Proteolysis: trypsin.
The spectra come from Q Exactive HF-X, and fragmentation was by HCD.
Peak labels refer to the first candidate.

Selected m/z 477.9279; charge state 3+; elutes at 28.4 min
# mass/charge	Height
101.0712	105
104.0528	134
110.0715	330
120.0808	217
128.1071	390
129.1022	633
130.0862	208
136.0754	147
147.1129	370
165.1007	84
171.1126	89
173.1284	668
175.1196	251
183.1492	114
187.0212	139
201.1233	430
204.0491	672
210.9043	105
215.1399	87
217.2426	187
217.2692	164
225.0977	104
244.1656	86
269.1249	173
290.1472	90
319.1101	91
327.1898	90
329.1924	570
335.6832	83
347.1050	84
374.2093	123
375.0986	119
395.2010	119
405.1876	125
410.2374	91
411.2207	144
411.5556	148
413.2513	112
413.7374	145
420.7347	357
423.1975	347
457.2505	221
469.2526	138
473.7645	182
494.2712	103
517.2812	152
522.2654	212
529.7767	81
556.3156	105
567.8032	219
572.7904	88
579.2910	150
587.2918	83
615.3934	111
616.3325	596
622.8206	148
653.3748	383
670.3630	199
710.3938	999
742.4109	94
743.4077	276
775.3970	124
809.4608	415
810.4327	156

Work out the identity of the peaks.
101.0712 = imm Q, 110.0715 = imm H, 165.1007 = y3²⁺, 173.1284 = a2, 175.1196 = y1, 201.1233 = b2, 225.0977 = int(SH), 327.1898 = y6²⁺, 329.1924 = y3, 411.2207 = y12³⁺, 411.5556 = y12³⁺ 13C, 423.1975 = int(PTSH), 457.2505 = y4, 473.7645 = y9²⁺, 517.2812 = y10²⁺, 522.2654 = int(PTSHV), 556.3156 = y5, 567.8032 = y11²⁺, 579.2910 = int(PTSHVG), 616.3325 = y12²⁺, 653.3748 = y6, 710.3938 = y7, 809.4608 = y8

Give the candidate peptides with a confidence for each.
#1 VTPTSHVGPVQPGR | confident, 99%